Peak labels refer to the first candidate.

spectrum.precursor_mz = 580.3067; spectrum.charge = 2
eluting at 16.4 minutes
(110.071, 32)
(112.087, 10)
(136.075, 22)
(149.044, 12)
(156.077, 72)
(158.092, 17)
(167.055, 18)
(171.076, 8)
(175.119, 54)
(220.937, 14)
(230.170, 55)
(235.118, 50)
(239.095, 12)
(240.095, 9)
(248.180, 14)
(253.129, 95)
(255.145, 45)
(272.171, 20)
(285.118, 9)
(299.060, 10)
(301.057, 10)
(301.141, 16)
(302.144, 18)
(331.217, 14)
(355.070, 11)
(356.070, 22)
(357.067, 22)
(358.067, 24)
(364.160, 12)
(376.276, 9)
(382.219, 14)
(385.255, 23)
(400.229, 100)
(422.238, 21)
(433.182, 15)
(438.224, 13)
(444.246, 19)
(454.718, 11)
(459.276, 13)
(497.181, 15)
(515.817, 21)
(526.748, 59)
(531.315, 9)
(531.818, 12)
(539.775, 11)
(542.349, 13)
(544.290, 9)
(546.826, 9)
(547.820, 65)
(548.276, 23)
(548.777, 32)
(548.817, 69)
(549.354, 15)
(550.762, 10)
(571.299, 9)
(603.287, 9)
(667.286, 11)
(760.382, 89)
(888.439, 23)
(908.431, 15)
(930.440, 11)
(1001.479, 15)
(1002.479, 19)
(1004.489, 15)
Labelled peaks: {"112.087": "imm(R-NH3)", "158.092": "y1-NH3", "175.119": "y1", "230.170": "cleaved tag", "255.145": "y2-NH3", "272.171": "y2", "331.217": "b1", "382.219": "y3-H2O", "400.229": "y3", "459.276": "b2", "571.299": "precursor-H2O++", "760.382": "b4", "888.439": "b5"}
Rank 1: [+229.1629]-TQWDQPR
Est. probability: 99%
Monoisotopic mass: 1158.5985 Da | Mass error: +0.3 ppm | Backbone bonds with an ion: 5 of 6 | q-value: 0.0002 | Precursor neutral mass: 1158.599 Da

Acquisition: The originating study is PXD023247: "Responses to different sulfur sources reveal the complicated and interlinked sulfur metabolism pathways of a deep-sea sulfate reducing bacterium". Source organism: Oceanidesulfovibrio marinus. Conditions of this sample: run type: fraction series; strain: CS1; material: cells. The peptides come from proteins digested with trypsin. Acquired on Q Exactive Plus with HCD.